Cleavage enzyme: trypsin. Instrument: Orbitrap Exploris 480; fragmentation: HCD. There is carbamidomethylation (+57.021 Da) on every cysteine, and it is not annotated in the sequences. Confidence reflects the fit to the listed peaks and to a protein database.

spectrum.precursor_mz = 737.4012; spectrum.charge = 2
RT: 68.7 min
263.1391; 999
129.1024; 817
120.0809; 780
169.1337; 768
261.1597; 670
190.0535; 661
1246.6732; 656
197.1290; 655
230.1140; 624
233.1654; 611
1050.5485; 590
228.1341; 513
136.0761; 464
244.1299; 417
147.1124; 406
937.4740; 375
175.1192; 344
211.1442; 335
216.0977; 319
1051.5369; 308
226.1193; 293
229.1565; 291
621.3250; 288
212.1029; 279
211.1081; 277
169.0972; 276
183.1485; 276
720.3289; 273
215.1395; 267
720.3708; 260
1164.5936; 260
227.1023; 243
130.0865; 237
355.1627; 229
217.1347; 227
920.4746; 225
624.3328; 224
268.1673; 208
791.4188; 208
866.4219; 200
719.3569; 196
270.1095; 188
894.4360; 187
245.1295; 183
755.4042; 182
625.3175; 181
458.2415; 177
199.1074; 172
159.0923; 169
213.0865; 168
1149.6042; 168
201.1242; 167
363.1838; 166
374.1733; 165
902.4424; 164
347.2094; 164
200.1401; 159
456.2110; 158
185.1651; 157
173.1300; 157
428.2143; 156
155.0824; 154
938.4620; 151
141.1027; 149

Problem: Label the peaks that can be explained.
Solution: y1 = 147.11; y7 = 866.42; y8 = 937.47; y9 = 1050.55; y10 = 1149.60; y11 = 1246.67; b2 = 228.13; y1-H2O = 129.10; y1-NH3 = 130.09; b2-NH3 = 211.11; a2 = 200.14; int PVLADE = 625.32; imm. F = 120.08

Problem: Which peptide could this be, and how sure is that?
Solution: VQPVLADEVQTFK (secure, 99%)